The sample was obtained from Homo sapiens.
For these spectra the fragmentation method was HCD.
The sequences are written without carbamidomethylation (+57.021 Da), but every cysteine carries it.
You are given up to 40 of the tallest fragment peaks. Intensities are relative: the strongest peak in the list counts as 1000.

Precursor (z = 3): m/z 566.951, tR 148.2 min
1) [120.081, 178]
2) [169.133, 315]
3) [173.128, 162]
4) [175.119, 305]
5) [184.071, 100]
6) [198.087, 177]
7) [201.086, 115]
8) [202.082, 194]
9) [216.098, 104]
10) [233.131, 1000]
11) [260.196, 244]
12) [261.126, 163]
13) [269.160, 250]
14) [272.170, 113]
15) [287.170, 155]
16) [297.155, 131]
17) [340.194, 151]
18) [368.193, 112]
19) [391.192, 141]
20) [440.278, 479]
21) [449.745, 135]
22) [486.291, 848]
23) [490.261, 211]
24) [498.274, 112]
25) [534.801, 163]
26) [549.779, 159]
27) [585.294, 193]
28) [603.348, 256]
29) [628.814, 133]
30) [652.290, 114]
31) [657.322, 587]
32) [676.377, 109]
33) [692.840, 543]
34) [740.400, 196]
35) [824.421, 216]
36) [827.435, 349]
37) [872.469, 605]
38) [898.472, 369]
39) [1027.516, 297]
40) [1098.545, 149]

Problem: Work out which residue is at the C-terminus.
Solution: R, that is, arginine.

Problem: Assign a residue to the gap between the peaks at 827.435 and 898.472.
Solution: For a gap of 71.037, the match is alanine (A), with residue mass 71.037.

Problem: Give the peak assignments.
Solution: y1 = 175.119; y3 = 391.192; y4 = 490.261; y5 = 603.348; y6 = 740.400; y7 = 827.435; y8 = 898.472; y8(2+) = 449.745; y9 = 1027.516; y10 = 1098.545; y10(2+) = 549.779; y11(2+) = 585.294; y12(2+) = 628.814; y13(2+) = 657.322; y14(2+) = 692.840; b3 = 202.082; b3-H2O = 184.071; b4-H2O = 297.155; b5-H2O = 368.193; internal AGS-H2O = 198.087; internal AE = 201.086; internal AGS = 216.098

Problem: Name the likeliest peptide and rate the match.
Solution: GGSLAGSAAEASHLVTDR
Assignment confidence: 0.99

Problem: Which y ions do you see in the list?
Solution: y1, y3, y4, y5, y6, y7, y8, y9, y10, y11, y12, y13 and y14.

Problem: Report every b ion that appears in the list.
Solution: b3.

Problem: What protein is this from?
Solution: Mediator of DNA damage checkpoint protein 1 (MDC1, Q14676), residues 1913 to 1930.